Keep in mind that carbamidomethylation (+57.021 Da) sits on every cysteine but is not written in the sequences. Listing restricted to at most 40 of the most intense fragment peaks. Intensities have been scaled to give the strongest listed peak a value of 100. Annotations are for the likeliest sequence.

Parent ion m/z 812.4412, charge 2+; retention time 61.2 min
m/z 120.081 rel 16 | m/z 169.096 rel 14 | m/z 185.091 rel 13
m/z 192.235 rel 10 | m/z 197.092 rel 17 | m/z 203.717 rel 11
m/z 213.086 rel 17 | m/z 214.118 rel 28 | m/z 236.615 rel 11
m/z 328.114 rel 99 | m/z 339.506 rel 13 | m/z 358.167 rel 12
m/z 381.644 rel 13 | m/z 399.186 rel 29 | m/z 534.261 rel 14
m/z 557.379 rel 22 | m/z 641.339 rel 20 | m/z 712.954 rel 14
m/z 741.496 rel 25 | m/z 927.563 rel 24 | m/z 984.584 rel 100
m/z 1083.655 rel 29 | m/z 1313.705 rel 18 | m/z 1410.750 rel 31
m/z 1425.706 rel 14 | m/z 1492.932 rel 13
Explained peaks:
- y5, 557.38
- y7 +AL, 741.50
- y9 +GE, 927.56
- y10 +G, 984.58
- y11 +V, 1083.66
- y13 +DD, 1313.71
- y14 +P, 1410.75
- b2 +VN, 214.12
- b2-NH3, 197.09
- internal PD-CO, 185.09
- internal PD, 213.09
- internal PDD, 328.11
Ranked matches: {"VNPDDVGGEALGRLLV": "90%"}
PTMs: none
Chemical formula: C70H118N20O24
Theoretical neutral mass: 1622.8628 Da
Bonds covered: 7 of 15
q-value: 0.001
Precursor neutral mass: 1622.868 Da
Order not fixed by the main ion series: V1-N2, G8-E9, A10-L11, G12-V16

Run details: Sample origin: Rattus rattus. Exploratory bottom-up proteomics of rat limb bones to see how post-mortem conditions affect bone protein decay over short forensic timescales. Whole carcasses and excised fleshed limbs were exposed on a plastic surface, and defleshed bones were buried in soil. Samples were retrieved at intervals over 28 weeks, with 0-week controls. Experimental condition: material: limb bone; extract: acid-insoluble guanidine hydrochloride extract. Digestion protease: trypsin. Data acquired on Q Exactive HF.